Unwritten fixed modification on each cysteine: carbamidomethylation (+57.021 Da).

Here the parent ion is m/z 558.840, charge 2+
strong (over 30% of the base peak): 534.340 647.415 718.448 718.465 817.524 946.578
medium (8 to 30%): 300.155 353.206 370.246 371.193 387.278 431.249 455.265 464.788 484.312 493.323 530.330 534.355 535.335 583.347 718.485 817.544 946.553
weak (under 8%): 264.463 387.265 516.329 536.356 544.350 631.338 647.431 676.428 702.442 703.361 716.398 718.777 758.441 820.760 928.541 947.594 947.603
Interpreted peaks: 387.278 y3, 534.340 y4, 647.431 y5, 718.465 y6, 817.524 y7, 946.578 y8, 300.155 b3, 583.347 b6, 370.246 y3-17, 516.329 y4-18, 464.788 y8-18(2+)
First choice: AVEVALFVLR [near certain, 99%]
PTMs: none; Monoisotopic mass: 1115.6703 Da

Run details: Sample from Candidatus Lokiarchaeum ossiferum. Cleaved with trypsin. Measured on timsTOF HT.